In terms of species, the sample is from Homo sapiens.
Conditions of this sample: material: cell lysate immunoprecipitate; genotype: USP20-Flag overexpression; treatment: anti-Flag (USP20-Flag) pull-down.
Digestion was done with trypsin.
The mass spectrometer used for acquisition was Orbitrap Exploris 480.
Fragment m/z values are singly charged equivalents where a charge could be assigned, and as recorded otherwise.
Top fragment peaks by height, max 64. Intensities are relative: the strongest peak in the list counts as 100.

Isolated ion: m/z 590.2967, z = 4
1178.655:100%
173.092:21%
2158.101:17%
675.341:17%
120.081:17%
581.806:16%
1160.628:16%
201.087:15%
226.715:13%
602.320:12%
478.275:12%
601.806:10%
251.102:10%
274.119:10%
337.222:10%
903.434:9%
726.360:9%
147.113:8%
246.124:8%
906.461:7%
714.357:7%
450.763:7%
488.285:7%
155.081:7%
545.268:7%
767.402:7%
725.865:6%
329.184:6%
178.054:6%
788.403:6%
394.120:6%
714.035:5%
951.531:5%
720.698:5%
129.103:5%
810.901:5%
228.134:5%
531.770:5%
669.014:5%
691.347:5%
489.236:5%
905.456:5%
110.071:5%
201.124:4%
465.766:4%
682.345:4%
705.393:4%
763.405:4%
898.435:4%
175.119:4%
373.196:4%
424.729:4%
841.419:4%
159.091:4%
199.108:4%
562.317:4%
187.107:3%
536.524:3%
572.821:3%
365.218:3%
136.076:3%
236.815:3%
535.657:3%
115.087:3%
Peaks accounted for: imm H at 110.071, imm F at 120.081, y1-H2O at 129.103, y1 at 147.113, a2 at 173.092, b2 at 201.087, int. GGI at 228.134, int. ITN at 329.184, int. PGPI at 365.218, y4 at 478.275, y10 2+ at 545.268, y11 2+ at 601.806, y12 2+ at 675.341, y7 at 705.393, y13 2+ at 725.865, y20 at 2158.101
Top hit: AEPGPITNQTFLC[Carbamidomethyl]SHGGIPPHK, probability 90%
Mods: carbamidomethylation on C13; Calculated mass: 2357.1586 Da; Precursor mass error: -0.4 ppm; Explained intensity: 29%; Bonds covered: 8 of 21; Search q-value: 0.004; Source protein: Ubiquitin carboxyl-terminal hydrolase 20 (USP20, Q9Y2K6); Location: 724-745; Measured neutral mass: 2357.158 Da; Order not fixed by the main ion series: A1-E2, P3-Q9, C13-H15, G16-I18, P19-H21